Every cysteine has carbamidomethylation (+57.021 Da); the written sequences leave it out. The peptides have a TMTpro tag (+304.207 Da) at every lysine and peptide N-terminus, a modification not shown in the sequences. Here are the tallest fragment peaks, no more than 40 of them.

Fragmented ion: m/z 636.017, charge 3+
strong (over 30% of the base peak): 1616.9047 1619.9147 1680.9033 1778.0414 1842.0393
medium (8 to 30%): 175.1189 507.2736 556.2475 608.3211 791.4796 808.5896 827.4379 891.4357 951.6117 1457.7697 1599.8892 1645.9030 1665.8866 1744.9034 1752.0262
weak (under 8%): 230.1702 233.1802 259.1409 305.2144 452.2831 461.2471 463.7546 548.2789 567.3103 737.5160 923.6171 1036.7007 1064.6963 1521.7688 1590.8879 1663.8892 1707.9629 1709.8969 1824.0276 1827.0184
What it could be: {"KVDLM[+15.9949]M[+15.9949]SANTR": 0.90}
Elemental formula: C67[13C]14H142N18[15N]4O25S2; Bond coverage: 6 of 10; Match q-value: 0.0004; Source protein: Hydroxysteroid dehydrogenase-like protein 2 (HSDL2, A0A9F2QBS9); Protein's organism: Python bivittatus; Order not shown by the fragments: V2-D3, A8-T10
Peaks accounted for:
y1+: 175.1189
y4+: 461.2471
y5+: 548.2789
b1+: 737.5160
b3+: 951.6117
b4+: 1064.6963
y2-NH3+: 259.1409
y8-CH4SO+: 891.4357
a2+: 808.5896
a3+: 923.6171
a4+: 1036.7007
tag ion: 305.2144

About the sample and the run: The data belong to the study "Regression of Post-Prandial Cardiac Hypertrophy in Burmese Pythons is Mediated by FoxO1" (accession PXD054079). Sample: Python bivittatus. Sample conditions: material: heart ventricle tissue; mixed: pooled feeding timepoints (TMT multiplex). The sample was digested using trypsin. Analysis was carried out on Q Exactive HF-X. Charge deconvolution was applied to those fragments whose charge was readable.